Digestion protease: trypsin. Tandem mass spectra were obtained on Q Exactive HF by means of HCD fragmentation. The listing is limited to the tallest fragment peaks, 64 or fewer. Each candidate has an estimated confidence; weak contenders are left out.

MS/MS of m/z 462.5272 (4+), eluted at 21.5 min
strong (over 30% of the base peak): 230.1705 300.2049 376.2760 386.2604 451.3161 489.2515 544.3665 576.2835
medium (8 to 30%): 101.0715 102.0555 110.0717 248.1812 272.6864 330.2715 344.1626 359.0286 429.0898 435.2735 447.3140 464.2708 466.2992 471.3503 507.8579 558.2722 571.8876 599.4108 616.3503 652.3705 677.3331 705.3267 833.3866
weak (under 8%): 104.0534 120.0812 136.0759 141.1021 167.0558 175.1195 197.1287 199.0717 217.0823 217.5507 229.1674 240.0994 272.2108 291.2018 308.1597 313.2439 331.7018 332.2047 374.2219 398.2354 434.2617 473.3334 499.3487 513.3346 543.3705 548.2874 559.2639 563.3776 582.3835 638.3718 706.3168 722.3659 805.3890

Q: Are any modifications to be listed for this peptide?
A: Yes. Modification entry: a TMT 6/10/11-plex tag on the N-terminus, a TMT 6/10/11-plex tag on K8 and a TMT 6/10/11-plex tag on K11.

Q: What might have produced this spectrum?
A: (tmt)-GSDSEQLK(tmt)PAK(tmt)
Conf.: very strong

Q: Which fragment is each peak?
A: 376.2760 -> y1 +K(tmt) | 447.3140 -> y2 +A | 544.3665 -> y3 +P | 272.6864 -> y3++ | 451.3161 -> y4++ +K(tmt) | 507.8579 -> y5++ +L | 571.8876 -> y6++ +Q | 374.2219 -> b2 +(tmt)-GS | 489.2515 -> b3 +D | 576.2835 -> b4 +S | 705.3267 -> b5 +E | 833.3866 -> b6 +Q | 652.3705 -> b8++ +LK(tmt) | 499.3487 -> y5-NH3++ | 563.3776 -> y6-NH3++ | 558.2722 -> b4-H2O | 548.2874 -> a4 | 677.3331 -> a5 | 805.3890 -> a6 | 199.0717 -> int. SE-H2O | 217.0823 -> int. SE | 471.3503 -> int. LK(tmt) | 599.4108 -> int. QLK(tmt) | 101.0715 -> imm Q | 102.0555 -> imm E | 230.1705 -> cleaved tag